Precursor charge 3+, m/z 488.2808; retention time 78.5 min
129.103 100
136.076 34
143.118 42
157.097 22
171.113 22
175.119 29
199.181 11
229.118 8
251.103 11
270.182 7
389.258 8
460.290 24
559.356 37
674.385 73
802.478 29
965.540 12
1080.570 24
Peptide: VGLIDYKDVATLR (0.99)
Molecular formula: C66H111N17O20
Theoretical neutral mass: 1461.8191 Da
Intensity explained: 94%
Backbone bonds with an ion: 9 of 12
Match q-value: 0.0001
Fragment matches: 129.103 = a2 | 136.076 = imm Y | 143.118 = internal GL-CO | 157.097 = b2 | 171.113 = internal GL | 175.119 = y1 | 229.118 = internal ID | 270.182 = b3 | 460.290 = y4 | 559.356 = y5 | 674.385 = y6 | 802.478 = y7 | 965.540 = y8 | 1080.570 = y9

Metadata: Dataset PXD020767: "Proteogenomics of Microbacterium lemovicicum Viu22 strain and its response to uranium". The sample was obtained from Microbacterium sp. LEw-1055. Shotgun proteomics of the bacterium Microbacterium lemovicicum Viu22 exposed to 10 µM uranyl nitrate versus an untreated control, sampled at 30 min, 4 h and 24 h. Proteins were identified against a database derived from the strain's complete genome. Sample conditions: strain: Viu22. Proteolysis was carried out with trypsin. Spectrometer: Q Exactive HF.